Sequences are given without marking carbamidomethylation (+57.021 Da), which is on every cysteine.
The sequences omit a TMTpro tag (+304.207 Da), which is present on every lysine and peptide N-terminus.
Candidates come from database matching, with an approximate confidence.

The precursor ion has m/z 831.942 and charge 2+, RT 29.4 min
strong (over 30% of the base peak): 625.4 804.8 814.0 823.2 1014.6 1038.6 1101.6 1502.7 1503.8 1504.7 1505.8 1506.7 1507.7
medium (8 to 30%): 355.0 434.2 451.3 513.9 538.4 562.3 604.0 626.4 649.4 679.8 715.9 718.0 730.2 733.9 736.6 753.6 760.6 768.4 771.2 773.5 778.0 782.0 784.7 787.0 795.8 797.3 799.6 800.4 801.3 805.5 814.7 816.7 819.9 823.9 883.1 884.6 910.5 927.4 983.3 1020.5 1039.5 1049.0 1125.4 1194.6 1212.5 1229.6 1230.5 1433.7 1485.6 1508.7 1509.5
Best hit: EQSSSSQSSK 99%
Mods: only the fixed ones
Chemical formula: C55[13C]14H117N15[15N]4O27
Matched intensity: 35%
Bond coverage: 8 of 9
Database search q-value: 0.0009
Protein match: Intraflagellar transport protein 80 homolog (IFT80, Q9P2H3)
Taxon: Homo sapiens
Residues whose order the peaks leave open: none
Interpreted peaks: 451.3 -> y1; 538.4 -> y2; 625.4 -> y3; 927.4 -> y6; 1014.6 -> y7; 1101.6 -> y8; 1229.6 -> y9; 434.2 -> b1; 562.3 -> b2; 649.4 -> b3; 910.5 -> b6; 1038.6 -> b7; 1125.4 -> b8; 1212.5 -> b9; 1020.5 -> b7-H2O; 1194.6 -> b9-H2O; 823.2 -> parent-H2O^2+; 626.4 -> y3 isotope; 1039.5 -> b7 isotope; 1230.5 -> y9 isotope

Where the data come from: Organism(s): Homo sapiens. Conditions of this sample: strain: HEK293; material: streptavidin pulldown of cell lysate; extract: biotinylated proteins (BASU proximity labelling, streptavidin enrichment); mixed conditions: ZIKV sfRNA-BoxB or control RNA motif, Zika virus or mock infection. Peptides were produced with trypsin as the protease. Instrument: Q Exactive HF (fragmentation by CID). Fragment m/z values are accurate only to about 0.5.